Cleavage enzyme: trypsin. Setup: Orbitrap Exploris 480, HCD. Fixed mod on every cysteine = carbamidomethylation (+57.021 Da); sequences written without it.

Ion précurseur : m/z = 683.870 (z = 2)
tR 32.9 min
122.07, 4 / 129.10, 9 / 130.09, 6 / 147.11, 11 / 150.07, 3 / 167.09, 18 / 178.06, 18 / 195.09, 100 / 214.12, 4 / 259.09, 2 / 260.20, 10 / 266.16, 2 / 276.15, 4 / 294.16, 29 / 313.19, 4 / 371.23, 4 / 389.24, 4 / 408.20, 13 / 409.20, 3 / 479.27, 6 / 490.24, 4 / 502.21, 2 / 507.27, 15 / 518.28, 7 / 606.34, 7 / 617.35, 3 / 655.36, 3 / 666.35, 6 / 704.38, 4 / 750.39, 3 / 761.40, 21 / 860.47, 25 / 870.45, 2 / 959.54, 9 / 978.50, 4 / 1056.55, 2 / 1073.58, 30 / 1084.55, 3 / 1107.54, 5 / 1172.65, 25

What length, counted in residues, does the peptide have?
Length: 13 residues.

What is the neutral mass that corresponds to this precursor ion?
1365.725 Da, i.e. (m/z − 1.00728) × 2.

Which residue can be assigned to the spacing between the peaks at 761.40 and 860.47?
Delta = 99.07; match: valine (V) (residue mass 99.07).

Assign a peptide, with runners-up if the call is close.
GHVNVVGSVEELK 99%

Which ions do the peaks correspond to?
129.10  y1-18
130.09  y1-17
147.11  y1
167.09  a2
195.09  b2
214.12  internal VN
259.09  internal EE
260.20  y2
266.16  a3
276.15  b3-18
294.16  b3
313.19  internal VNV
371.23  y3-18
389.24  y3
408.20  b4
479.27  a5
490.24  b5-17
507.27  b5
518.28  y4
606.34  b6
617.35  y5
655.36  y12^2
704.38  y6
750.39  b8
761.40  y7
860.47  y8
959.54  y9
978.50  b10
1056.55  y10-17
1073.58  y10
1107.54  b11
1172.65  y11